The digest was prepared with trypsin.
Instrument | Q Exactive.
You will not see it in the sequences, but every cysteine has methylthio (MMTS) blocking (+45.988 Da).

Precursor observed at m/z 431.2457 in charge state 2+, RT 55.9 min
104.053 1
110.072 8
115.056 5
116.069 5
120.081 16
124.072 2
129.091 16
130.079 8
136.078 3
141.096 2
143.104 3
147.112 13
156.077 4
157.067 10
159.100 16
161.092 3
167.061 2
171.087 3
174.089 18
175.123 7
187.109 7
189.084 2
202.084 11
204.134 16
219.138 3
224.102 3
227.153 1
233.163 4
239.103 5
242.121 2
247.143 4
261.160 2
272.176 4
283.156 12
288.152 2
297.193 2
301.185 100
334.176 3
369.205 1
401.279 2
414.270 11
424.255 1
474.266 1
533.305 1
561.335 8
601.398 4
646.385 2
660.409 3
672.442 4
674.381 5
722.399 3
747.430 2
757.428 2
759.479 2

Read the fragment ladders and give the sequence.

Precursor at m/z 431.2457 and 2+, hence neutral mass 860.477 Da.

y-ion series, C-terminus onward, starting at 19.018 (water plus a proton):
y1 147.112: +128.094 = K
y2 204.134: +57.022 = G
y3 301.185: +97.051 = P
y4 414.270: +113.085 = L/I
y5 561.335: +147.065 = F
y6 660.409: +99.074 = V
y7 747.430: +87.021 = S
Difference between MH+ and the last y ion: 114.05 = N

The match is NSVFLPGK (calculated mass 860.476 Da). Telling L from I takes more than these masses.

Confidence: very high
Peak annotations: immonium F 120.08, y(1) 147.11, a(2) 174.09, y(2)-NH3 187.11, b(2) 202.08, y(2) 204.13, internal FL-CO 233.16, internal VF 247.14, internal FL 261.16, y(3) 301.19, internal SVF 334.18, y(4) 414.27, y(5) 561.34, y(6) 660.41, y(7) 747.43